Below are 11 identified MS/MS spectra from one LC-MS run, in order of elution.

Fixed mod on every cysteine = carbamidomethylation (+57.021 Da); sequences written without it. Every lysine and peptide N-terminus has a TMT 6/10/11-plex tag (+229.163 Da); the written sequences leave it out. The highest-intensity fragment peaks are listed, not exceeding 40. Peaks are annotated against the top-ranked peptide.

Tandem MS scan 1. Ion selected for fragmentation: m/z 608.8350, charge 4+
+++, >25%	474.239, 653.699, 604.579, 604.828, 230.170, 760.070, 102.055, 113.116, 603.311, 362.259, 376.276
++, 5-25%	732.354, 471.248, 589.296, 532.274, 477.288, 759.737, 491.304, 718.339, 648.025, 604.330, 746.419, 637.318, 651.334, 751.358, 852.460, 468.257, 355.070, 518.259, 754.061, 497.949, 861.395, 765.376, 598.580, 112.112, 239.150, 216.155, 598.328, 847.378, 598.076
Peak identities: 102.055 -> immonium E; 230.170 -> cleaved tag; 376.276 -> y1; 468.257 -> DVRP internal; 471.248 -> b6(2+); 474.239 -> b2; 497.949 -> y8(3+); 604.330 -> parent-H2O(4+); 604.579 -> parent-NH3(4+); 604.828 -> parent-NH3(4+)+i; 653.699 -> y12(3+); 746.419 -> y8(2+); 852.460 -> y10(2+)
Peptide: EDVRPDTPRDECKK (90%)

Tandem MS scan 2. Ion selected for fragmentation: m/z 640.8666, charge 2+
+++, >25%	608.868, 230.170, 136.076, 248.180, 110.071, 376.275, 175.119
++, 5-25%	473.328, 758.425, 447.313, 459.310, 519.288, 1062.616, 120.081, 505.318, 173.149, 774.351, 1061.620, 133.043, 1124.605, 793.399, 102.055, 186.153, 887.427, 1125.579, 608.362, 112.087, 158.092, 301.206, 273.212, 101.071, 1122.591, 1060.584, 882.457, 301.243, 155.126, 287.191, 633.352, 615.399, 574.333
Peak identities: 230.170 -> cleaved tag; 287.191 -> b1; 376.275 -> y1; 459.310 -> y2-CH4SO; 608.868 -> parent-CH4SO(2+); 758.425 -> b6
Peptide: GLGSVDM[Oxidation]K (90%)

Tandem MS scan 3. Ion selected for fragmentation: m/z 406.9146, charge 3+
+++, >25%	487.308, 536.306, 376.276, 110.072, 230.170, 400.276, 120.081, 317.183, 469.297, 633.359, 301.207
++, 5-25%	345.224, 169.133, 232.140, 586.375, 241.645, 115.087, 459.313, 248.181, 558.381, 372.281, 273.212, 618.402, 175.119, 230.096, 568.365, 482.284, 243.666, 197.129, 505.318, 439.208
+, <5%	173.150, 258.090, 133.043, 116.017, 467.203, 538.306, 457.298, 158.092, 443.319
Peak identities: 133.043 -> immonium C(cam); 169.133 -> VP-CO internal; 197.129 -> VP internal; 230.096 -> PC-CO internal; 230.170 -> cleaved tag; 258.090 -> PC internal; 273.212 -> a1; 301.207 -> b1; 317.183 -> y3(2+); 372.281 -> a2; 376.276 -> y1; 400.276 -> b2; 459.313 -> a3; 469.297 -> b3-H2O; 487.308 -> b3; 536.306 -> y2; 558.381 -> a4; 568.365 -> b4-H2O; 586.375 -> b4; 633.359 -> y3
Peptide: AVSVPCK (99%)

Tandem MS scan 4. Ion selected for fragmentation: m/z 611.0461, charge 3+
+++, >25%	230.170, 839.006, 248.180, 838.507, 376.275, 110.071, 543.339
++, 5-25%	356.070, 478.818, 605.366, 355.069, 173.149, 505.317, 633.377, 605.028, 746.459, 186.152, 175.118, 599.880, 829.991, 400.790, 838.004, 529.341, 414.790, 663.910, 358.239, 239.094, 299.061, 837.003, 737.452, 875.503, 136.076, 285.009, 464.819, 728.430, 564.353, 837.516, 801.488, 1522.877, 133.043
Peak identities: 230.170 -> cleaved tag; 376.275 -> y1; 414.790 -> b3(2+); 478.818 -> b4(2+); 505.317 -> y2; 543.339 -> b5(2+); 599.880 -> b6(2+); 605.366 -> parent-NH3(3+); 633.377 -> y3; 663.910 -> b7(2+); 728.430 -> b8(2+); 737.452 -> y8(2+); 746.459 -> y4; 875.503 -> y5
Peptide: QKLQELQEK (99%)

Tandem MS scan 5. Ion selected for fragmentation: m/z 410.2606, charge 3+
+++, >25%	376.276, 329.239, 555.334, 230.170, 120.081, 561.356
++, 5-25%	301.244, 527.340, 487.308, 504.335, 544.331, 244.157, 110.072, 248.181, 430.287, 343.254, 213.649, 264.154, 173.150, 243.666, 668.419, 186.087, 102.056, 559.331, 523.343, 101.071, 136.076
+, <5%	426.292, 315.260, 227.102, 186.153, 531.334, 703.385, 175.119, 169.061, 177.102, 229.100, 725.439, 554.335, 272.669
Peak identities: 101.071 -> immonium Q; 102.056 -> immonium E; 186.087 -> GQ internal; 227.102 -> PE internal; 230.170 -> cleaved tag; 244.157 -> y2-NH3(2+); 272.669 -> y3-NH3(2+); 301.244 -> a1; 329.239 -> b1; 376.276 -> y1; 426.292 -> b2; 487.308 -> y2-NH3; 504.335 -> y2; 527.340 -> a3; 544.331 -> y3-NH3; 555.334 -> b3; 561.356 -> y3; 668.419 -> b4; 725.439 -> b5
Peptide: VPELGQK (99%)

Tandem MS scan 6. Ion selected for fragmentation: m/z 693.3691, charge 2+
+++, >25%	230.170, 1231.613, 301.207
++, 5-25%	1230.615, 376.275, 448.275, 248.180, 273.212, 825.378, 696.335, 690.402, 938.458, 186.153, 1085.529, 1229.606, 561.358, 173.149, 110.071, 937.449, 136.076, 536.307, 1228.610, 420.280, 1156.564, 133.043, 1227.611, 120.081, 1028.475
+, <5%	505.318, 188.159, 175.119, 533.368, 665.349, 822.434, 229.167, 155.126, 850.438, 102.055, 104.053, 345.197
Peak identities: 102.055 -> immonium E; 120.081 -> immonium F; 133.043 -> immonium C(cam); 230.170 -> cleaved tag; 273.212 -> a1; 301.207 -> b1; 376.275 -> y1; 420.280 -> a2; 448.275 -> b2; 533.368 -> a3; 536.307 -> y2; 561.358 -> b3; 690.402 -> b4; 696.335 -> y3; 822.434 -> a5; 825.378 -> y4; 850.438 -> b5; 938.458 -> y5; 1085.529 -> y6
Peptide: AFLECCK (99%)

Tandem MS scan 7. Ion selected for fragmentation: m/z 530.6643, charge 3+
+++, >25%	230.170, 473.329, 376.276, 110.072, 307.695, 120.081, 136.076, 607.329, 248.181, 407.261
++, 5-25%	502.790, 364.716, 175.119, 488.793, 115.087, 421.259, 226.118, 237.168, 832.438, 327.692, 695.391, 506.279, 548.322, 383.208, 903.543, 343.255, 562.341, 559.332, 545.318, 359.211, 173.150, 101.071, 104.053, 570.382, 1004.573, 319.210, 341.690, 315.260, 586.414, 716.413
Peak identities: 136.076 -> immonium Y; 230.170 -> cleaved tag; 237.168 -> y2(2+); 307.695 -> b3(2+); 364.716 -> b4(2+); 376.276 -> y1; 421.259 -> b5(2+); 473.329 -> y2; 502.790 -> b6(2+); 559.332 -> b7(2+); 586.414 -> y3; 1004.573 -> b6
Peptide: RIDNLYLPK (99%)

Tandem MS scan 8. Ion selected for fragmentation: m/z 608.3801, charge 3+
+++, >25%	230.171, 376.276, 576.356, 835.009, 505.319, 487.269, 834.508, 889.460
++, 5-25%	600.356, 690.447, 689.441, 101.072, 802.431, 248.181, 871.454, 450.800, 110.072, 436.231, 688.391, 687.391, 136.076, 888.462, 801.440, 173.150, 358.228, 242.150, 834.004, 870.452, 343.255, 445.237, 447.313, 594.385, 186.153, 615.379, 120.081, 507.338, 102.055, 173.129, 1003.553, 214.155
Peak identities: 102.055 -> immonium E; 120.081 -> immonium F; 230.171 -> cleaved tag; 343.255 -> b1; 376.276 -> y1; 447.313 -> y2; 450.800 -> b4(2+); 594.385 -> y3; 615.379 -> b7(2+)
Peptide: LAKEVTEFAK (99%)

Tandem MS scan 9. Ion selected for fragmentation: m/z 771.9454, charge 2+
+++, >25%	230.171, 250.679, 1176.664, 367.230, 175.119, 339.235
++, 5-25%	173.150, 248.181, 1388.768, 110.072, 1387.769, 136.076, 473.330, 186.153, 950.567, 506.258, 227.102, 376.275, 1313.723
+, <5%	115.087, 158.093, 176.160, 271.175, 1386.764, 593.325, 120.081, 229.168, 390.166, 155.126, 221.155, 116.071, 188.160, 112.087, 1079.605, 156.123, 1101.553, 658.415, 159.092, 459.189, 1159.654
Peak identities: 110.072 -> immonium H; 112.087 -> immonium R-NH3; 136.076 -> immonium Y; 158.093 -> y1-NH3; 175.119 -> y1; 227.102 -> PE internal; 230.171 -> cleaved tag; 271.175 -> y2-NH3; 339.235 -> a1; 367.230 -> b1; 390.166 -> PEY internal; 506.258 -> b7-H2O(2+); 593.325 -> b3; 950.567 -> y8; 1079.605 -> y9; 1176.664 -> y10
Peptide: HPEYSVSLLLR (90%)

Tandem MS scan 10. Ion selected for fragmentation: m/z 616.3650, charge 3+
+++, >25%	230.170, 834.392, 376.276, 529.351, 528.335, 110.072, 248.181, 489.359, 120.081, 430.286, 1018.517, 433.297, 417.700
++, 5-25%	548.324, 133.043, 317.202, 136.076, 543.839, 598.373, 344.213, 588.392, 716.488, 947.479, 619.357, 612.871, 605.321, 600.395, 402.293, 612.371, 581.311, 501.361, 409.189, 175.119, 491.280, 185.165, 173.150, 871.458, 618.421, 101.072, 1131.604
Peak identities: 101.072 -> immonium Q; 120.081 -> immonium F; 230.170 -> cleaved tag; 344.213 -> b1; 376.276 -> y1; 489.359 -> y2; 491.280 -> b2; 600.395 -> y3-NH3; 605.321 -> b3; 716.488 -> y4; 834.392 -> b5; 947.479 -> b6; 1018.517 -> b7; 1131.604 -> b8
Peptide: NFNNDIALVQLK (99%)

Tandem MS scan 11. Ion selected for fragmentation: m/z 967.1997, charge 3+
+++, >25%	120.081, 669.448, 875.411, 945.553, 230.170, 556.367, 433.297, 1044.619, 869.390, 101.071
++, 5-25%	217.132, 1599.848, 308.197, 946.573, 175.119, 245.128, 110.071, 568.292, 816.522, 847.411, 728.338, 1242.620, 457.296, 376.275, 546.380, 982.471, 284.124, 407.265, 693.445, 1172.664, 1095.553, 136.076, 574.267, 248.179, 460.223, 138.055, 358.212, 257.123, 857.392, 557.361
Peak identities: 101.071 -> immonium Q; 110.071 -> immonium H; 120.081 -> immonium F; 175.119 -> y1; 217.132 -> PF-CO internal; 230.170 -> cleaved tag; 245.128 -> PF internal; 257.123 -> QQ internal; 358.212 -> PFL internal; 457.296 -> b2; 556.367 -> b3; 568.292 -> y4; 669.448 -> b4; 816.522 -> b5; 869.390 -> y6; 945.553 -> b6; 982.471 -> y7; 1044.619 -> b7; 1095.553 -> y8; 1172.664 -> b8; 1242.620 -> y9; 1599.848 -> y12
Peptide: NLVIFEVQQPFLFLLWDQQHR (99%)

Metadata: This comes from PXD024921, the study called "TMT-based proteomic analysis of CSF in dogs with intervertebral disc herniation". Species sampled: Canis lupus familiaris. CSF proteins (35 µg) reduced, alkylated, acetone-precipitated, trypsin-digested, TMT 10-plex labelled with pooled internal standard (131); nano-LC on 50 cm PepMap C18, 120 min gradient, Q Exactive Plus positive DDA Top8. Conditions of this sample: material: cerebrospinal fluid; multiplexed groups: intervertebral disc herniation and healthy control, with pooled internal standard. Protease used: trypsin. The mass spectrometer was Q Exactive Plus.